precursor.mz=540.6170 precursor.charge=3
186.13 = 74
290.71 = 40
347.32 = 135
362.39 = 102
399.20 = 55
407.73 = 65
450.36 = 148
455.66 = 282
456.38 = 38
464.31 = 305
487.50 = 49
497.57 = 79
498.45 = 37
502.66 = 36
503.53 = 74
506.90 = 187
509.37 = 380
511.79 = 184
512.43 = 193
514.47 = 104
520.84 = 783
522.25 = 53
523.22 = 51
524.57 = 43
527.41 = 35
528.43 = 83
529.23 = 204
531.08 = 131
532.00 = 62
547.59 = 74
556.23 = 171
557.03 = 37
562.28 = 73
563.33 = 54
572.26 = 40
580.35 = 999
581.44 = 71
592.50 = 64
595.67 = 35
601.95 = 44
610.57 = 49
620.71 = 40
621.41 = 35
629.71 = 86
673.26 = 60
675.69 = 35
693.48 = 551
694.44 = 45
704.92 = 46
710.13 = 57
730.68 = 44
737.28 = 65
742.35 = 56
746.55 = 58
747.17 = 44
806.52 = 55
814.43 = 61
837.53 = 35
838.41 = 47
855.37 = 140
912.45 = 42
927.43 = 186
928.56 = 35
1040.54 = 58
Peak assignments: y3 362.39; y4 509.37; y5 580.35; y5++ 290.71; y6 693.48; y6++ 347.32; y7 806.52; b2 186.13; b8 814.43; b8++ 407.73; b9 927.43; b9++ 464.31; b10 1040.54; b10++ 520.84; b11++ 556.23; b12++ 629.71; b10-H2O++ 511.79; y5 13C 581.44; y6 13C 694.44; b9 13C 928.56
Best candidate: GKLDGNNDLIAFSQK
ID confidence: 0.99
Runners-up: none
Modified residues: none
Elemental formula: C70H114N20O24
Theoretical neutral mass: 1618.8315 Da
Error: -1.4 ppm
Bonds covered: 6 of 14
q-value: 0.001
Neutral mass: 1618.829 Da
Residues whose order the peaks leave open: G1-K2, L3-D8, S13-K15

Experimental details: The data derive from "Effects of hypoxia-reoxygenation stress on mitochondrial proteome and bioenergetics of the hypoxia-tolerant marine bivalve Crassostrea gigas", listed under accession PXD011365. In terms of species, the sample is from Magallana gigas. The protease here was trypsin. The technique used to fragment the peptides was CID. Expect fragment mass errors of up to 0.5 m/z.